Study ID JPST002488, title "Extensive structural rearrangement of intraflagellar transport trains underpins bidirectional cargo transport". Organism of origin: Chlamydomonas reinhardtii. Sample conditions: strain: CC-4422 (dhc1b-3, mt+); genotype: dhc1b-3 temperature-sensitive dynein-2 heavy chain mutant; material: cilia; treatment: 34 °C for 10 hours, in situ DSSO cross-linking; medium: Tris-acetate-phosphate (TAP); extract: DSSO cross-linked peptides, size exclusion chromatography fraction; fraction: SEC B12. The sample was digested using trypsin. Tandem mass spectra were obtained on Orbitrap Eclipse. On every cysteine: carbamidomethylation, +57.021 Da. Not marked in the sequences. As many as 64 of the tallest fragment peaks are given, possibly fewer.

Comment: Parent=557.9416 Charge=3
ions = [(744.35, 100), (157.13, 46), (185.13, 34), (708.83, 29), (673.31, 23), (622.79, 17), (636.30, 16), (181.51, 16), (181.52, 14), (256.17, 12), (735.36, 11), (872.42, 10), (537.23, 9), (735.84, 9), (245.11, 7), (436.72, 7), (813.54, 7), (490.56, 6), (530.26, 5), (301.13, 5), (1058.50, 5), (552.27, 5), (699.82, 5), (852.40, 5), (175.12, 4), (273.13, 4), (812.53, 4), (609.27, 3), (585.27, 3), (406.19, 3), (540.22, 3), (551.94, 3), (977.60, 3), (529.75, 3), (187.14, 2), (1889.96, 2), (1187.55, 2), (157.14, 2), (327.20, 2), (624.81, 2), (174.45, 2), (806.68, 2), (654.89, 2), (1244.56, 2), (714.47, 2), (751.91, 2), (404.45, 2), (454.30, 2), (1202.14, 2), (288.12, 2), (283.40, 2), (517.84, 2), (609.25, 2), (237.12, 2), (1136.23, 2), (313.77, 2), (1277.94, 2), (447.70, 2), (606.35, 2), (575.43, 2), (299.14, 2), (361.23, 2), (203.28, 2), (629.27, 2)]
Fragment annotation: 744.35 is y13++; 157.13 is a2; 185.13 is b2; 708.83 is y12++; 673.31 is y11++; 622.79 is y10++; 636.30 is y5; 256.17 is b3; 735.36 is y6; 872.42 is y7; 537.23 is y4; 436.72 is y7++; 1058.50 is y8; 552.27 is prec-H2O+++ 13C; 699.82 is y12-H2O++; 175.12 is y1; 585.27 is y9-H2O++; 406.19 is y3; 551.94 is prec-H2O+++; 529.75 is y8++; 1187.55 is y9; 327.20 is b4; 624.81 is b12-H2O++; 1244.56 is y10; 288.12 is internal TGE
Putative peptide: ALAATGEWHVVMACR
Assignment confidence: confident
Competing matches: none
Modified residues: only the fixed ones
Formula: C72H114N22O20S2
Explained intensity: 71%
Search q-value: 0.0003
Protein match: Protochlorophyllide reductase, chloroplastic (PORA, Q39617)
Protein's organism: Chlamydomonas reinhardtii
Neutral mass: 1670.803 Da